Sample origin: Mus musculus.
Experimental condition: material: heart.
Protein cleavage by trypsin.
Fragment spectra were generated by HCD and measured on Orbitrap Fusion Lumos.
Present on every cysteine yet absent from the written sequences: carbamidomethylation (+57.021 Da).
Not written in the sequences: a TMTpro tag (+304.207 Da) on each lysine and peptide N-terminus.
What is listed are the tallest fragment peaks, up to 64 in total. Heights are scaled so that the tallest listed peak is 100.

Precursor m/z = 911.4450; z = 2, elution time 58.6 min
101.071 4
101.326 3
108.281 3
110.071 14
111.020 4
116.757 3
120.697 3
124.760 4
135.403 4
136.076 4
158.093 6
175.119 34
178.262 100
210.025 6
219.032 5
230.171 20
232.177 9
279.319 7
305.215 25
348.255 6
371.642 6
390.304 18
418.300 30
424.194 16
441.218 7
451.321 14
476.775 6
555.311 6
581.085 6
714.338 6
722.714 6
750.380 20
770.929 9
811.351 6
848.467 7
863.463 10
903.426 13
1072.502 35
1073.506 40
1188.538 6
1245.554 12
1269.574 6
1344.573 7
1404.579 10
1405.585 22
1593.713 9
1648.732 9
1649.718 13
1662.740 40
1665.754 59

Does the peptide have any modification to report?
No, nothing to report.

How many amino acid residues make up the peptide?
12 residues in total.

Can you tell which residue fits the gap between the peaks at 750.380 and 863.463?
Gap 113.083: leucine or isoleucine (L/I), residue mass 113.084.

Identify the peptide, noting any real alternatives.
LCGDLMNCLHER
Assignment confidence: secure, 99%

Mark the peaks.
{"y8 13C": 1073.506, "y8": 1072.502, "y1": 175.119, "b1": 418.300, "whole tag": 305.215, "b4": 750.380, "a1": 390.304, "y3-NH3": 424.194, "imm. H": 110.071, "y11": 1404.579, "b5": 863.463, "y3": 441.218, "y6-NH3": 811.351, "y5": 714.338, "y1-NH3": 158.093}

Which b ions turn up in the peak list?
b1, b4 and b5.

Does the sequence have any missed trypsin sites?
It has none.

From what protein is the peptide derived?
Protein kinase C and casein kinase substrate in neurons protein 2 (Pacsin2, Q9WVE8), residues 37 to 48.